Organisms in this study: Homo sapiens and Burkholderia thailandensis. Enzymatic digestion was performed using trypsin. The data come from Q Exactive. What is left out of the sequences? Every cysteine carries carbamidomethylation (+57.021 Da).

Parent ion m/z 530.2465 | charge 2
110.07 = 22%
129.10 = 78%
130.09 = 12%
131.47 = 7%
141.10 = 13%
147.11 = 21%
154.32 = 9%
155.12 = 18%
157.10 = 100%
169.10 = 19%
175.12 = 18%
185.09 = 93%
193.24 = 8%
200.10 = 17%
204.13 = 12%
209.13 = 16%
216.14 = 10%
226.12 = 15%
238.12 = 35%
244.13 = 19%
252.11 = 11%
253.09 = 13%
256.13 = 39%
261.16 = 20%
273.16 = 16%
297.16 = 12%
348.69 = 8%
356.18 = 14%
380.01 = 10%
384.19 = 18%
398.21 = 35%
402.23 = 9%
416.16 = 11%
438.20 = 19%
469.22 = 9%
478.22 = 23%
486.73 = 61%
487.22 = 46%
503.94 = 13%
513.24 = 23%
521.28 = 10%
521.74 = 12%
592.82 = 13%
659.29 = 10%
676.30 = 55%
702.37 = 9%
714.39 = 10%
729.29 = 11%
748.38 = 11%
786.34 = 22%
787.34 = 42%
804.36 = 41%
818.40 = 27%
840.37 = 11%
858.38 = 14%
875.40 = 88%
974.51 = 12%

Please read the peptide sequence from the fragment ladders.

Converting the precursor at m/z 530.2465 (2+) to neutral mass gives 1058.478 Da.

Start at 19.018 (water plus a proton) and follow the y series from the C-terminus:
y1 147.11: +128.09 = K
y2 261.16: +114.05 = N
y3 398.21: +137.05 = H
y4 513.24: +115.03 = D
y5 676.30: +163.06 = Y
y6 804.36: +128.06 = Q
y7 875.40: +71.04 = A
Gap from the last y ion to MH+: 184.09 = possibly P + S

The b-ion series, read from the N-terminus, with a start of 1.007 (one proton):
b2 185.09: +184.08 = possibly P + S
b3 256.13: +71.04 = A
b4 384.19: +128.06 = Q

Putting the steps together: [184.08]AQYDHNK. This is not a full sequence.

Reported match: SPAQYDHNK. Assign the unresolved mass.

184.08 = SP (calculated 184.085)
Whole peptide: calculated 1058.478 Da, measured 1058.478.

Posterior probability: 0.99
Annotation:
  157.10 a2
  185.09 b2
  875.40 y7
  129.10 y1-H2O
  486.73 y8²⁺
  676.30 y5
  787.34 y6-NH3
  804.36 y6
  256.13 b3
  238.12 b3-H2O
  398.21 y3
  513.24 y4
  478.22 y8-NH3²⁺
  110.07 imm(H)
  147.11 y1
  261.16 y2
  244.13 y2-NH3
  438.20 y7²⁺
  169.10 int. PA
  384.19 b4
  200.10 int. AQ
  858.38 y7-NH3
  141.10 int. PA-CO
  253.09 int. DH
  297.16 int. PAQ
  130.09 y1-NH3
  252.11 int. HN
  416.16 int. YDH